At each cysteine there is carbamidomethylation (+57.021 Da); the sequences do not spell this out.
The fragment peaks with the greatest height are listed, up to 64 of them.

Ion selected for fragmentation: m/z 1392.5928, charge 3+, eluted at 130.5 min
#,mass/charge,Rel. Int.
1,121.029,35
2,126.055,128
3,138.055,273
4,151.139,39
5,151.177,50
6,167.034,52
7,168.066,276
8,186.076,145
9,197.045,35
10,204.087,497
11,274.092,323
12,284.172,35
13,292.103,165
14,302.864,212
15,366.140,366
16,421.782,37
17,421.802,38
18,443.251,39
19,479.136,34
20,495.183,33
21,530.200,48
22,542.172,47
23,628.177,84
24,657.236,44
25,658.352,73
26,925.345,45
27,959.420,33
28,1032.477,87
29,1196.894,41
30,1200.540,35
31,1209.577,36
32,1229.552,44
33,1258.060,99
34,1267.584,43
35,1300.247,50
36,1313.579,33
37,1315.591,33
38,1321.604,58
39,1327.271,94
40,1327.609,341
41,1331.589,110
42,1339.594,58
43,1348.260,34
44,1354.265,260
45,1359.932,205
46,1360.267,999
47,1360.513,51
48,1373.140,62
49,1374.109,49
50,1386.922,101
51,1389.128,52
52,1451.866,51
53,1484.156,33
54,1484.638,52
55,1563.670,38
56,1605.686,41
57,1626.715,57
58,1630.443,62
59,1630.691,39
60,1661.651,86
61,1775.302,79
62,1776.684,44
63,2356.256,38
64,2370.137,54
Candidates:
1. [-17.0265]-QS[+79.9663]PDHPTVGAGVLHITENGPTEVDYS[+79.9663]PSDMQDSSLSHK [0.90]
Chemical formula: C170H261N47O70P2S; Calculated monoisotopic mass: 4174.7504 Da; Error: +1.5 ppm; Explained intensity: 18%; Bonds covered: 9 of 37; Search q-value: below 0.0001; Source protein: Microtubule-associated protein 1B (MAP1B, P46821); Position in protein: 1665-1702; Taxon: Homo sapiens; Stretches of unproven order: Q1-H5, P6-V8, G9-V23, P27-D29, M30-D32, S33-S36, H37-K38
Annotated peaks:
ion	m/z
y2	284.172
b5-H3PO4	530.200
b5	628.177
y6	658.352
b8	925.345
y9	1032.477
b23++	1200.540
b24++	1258.060
y12-H2O	1313.579
y12	1331.589
b25++	1339.594
precursor-H3PO4+++	1359.932
b26-H3PO4++	1374.109
precursor-NH3+++	1386.922
y14-H3PO4	1563.670
y14	1661.651
y15	1776.684

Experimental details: The sample material stems from Homo sapiens. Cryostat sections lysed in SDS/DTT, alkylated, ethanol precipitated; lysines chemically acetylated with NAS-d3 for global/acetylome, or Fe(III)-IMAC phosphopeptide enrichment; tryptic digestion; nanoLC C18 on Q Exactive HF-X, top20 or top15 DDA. Recorded for this sample: material: brain tissue, entorhinal cortex; clinical group: Alzheimer's disease (Braak stage III-IV); extract: Fe(III)-IMAC phosphopeptide enrichment. Protein cleavage by trypsin. The method of fragmentation was HCD.